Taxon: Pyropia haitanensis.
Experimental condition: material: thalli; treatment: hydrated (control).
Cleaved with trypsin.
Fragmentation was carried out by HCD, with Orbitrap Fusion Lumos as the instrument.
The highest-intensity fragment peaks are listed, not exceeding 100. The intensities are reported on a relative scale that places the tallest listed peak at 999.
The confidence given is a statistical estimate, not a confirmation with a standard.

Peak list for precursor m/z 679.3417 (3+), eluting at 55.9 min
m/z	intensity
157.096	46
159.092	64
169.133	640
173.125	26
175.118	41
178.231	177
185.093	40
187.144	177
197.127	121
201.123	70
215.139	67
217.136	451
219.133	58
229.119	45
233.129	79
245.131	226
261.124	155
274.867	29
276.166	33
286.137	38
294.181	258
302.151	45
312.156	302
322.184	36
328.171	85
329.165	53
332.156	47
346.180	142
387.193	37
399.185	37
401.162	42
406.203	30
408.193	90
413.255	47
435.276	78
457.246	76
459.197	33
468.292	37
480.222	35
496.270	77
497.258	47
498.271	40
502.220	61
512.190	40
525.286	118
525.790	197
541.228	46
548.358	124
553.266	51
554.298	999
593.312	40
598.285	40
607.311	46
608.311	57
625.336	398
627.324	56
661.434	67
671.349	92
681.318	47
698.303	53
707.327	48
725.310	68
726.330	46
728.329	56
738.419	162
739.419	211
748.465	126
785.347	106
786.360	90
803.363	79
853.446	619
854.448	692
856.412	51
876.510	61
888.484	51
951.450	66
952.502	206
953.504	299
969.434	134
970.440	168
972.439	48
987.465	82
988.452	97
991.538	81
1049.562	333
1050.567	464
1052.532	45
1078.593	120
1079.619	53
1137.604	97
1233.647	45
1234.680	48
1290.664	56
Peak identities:
- 294.181: y2 +FK
- 457.246: y3 +Y
- 554.298: y4 +P
- 625.336: y5 +A
- 738.419: y6 +I
- 853.446: y7 +D
- 952.502: y8 +V
- 1049.562: y9 +P
- 525.286: y9++
- 1233.647: y11 +PS
- 1290.664: y12 +G
- 245.131: b2 +LM
- 346.180: b3 +T
- 803.363: b8
- 608.311: y5-NH3
- 328.171: b3-H2O
- 498.271: b5-H2O
- 728.329: b7-H2O
- 785.347: b8-H2O
- 969.434: b10-H2O
- 217.136: a2
- 157.096: PS-CO internal
- 169.133: PV-CO internal
- 185.093: PS internal
- 187.144: TL-CO internal
- 197.127: PV internal
- 201.123: DI-CO internal
- 215.139: TL internal
- 229.119: DI internal
- 233.129: PY-CO internal
- 261.124: PY internal
- 286.137: LGD internal
- 312.156: PVD internal
- 399.185: SPVD internal
- 408.193: PYF internal
Best match: LMTLGDDGPSPVDIAPYFK
Conf.: 99%
Elemental formula: C93H142N20O29S
Monoisotopic mass: 2034.9972 Da
Intensity explained: 56%
Observed mass: 2035.003 Da
Residues whose order the peaks leave open: L1-M2, L4-D7, P9-S10, F18-K19